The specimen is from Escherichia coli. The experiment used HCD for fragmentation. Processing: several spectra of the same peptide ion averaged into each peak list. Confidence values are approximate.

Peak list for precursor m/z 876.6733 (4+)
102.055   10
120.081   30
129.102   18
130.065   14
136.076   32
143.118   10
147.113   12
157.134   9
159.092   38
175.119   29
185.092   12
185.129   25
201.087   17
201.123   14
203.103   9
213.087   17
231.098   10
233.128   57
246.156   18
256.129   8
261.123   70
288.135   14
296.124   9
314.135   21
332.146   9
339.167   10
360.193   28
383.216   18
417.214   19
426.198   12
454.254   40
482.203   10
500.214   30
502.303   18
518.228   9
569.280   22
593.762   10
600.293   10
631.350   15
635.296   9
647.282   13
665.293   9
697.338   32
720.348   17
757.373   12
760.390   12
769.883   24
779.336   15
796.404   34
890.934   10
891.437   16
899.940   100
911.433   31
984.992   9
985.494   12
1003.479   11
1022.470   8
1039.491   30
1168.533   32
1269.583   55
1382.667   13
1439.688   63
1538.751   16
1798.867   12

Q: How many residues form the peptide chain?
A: It has 32 residues.

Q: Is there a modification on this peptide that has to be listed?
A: No modification to report.

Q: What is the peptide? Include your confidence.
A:
#1 ETTWFNPGTTSLAEGLPYVGLTEQDVQDAHAR | 99%

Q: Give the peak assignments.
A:
  102.055 a1
  120.081 immonium F
  136.076 immonium Y
  157.134 int(LA-CO)
  159.092 immonium W
  175.119 y1
  185.129 int(LA)
  201.087 int(AE)
  201.123 int(SL)
  203.103 a2
  213.087 b2-H2O
  231.098 b2
  233.128 int(PY-CO)
  246.156 y2
  256.129 int(PGT)
  261.123 int(PY)
  288.135 int(TW)
  314.135 b3-H2O
  332.146 b3
  360.193 int(PYV)
  383.216 y3
  417.214 int(PYVG)
  454.254 y4
  500.214 b4-H2O
  518.228 b4
  569.280 y5
  600.293 y16^3
  631.350 int(PYVGLT)
  635.296 y11^2
  647.282 b5-H2O
  665.293 b5
  697.338 y6
  720.348 y13^2
  769.883 y14^2
  779.336 b6
  796.404 y7
  890.934 y16-H2O^2
  891.437 y16-H2O^2 isotope
  899.940 y16^2
  911.433 y8
  984.992 y18^2
  985.494 y18^2 isotope
  1022.470 y9-NH3
  1039.491 y9
  1168.533 y10
  1269.583 y11
  1382.667 y12
  1439.688 y13
  1538.751 y14
  1798.867 y16

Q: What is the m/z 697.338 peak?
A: The m/z 697.338 peak is y6, meaning the last 6 residues (QDAHAR), charge 1+.

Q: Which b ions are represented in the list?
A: b2, b3, b4, b5 and b6.

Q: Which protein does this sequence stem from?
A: D-serine dehydratase (dsdA, P00926), residues 24 to 55.

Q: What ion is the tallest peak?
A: Assignment for m/z 899.940: y16^2, i.e. the last 16 residues (PYVGLTEQDVQDAHAR), charge 2+.